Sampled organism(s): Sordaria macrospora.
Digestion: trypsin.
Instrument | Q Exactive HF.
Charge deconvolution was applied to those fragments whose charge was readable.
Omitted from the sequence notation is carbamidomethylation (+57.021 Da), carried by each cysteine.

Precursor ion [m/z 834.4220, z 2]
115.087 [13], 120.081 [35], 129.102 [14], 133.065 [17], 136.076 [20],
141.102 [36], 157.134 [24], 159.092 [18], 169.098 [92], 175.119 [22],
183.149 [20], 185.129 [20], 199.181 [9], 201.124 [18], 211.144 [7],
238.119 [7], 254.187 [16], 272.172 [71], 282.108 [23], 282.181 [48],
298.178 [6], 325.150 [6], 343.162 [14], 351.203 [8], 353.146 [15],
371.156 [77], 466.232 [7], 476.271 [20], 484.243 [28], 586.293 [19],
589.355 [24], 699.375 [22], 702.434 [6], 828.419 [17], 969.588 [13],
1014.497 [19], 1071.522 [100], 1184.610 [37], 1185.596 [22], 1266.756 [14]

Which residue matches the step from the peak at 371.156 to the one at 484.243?
The gap amounts to 113.087; the matching residue is leucine or isoleucine (L/I) at residue mass 113.084.

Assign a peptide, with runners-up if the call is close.
DSPAILGWELANEPR (confident)

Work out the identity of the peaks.
y_9	1071.522
int. PA	169.098
b_4	371.156
y_2	272.172
int. PAI	282.181
y_10	1184.610
int. PA-CO	141.102
b_5	484.243
int. AI-CO	157.134
b_3-H2O	282.108
y_6	699.375
y_1	175.119
int. AI	185.129
y_5	586.293
y_8	1014.497
imm. W	159.092
y_7	828.419
b_4-H2O	353.146
a_4	343.162
b_5-H2O	466.232

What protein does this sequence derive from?
Mannan endo-1,4-beta-mannosidase A (SMACR_08144, A0A8S8ZGC8), residues 192 to 206.

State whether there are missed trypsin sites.
No missed sites.

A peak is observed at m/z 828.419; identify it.
Assignment for m/z 828.419: y_7, i.e. the last 7 residues (ELANEPR), charge 1+.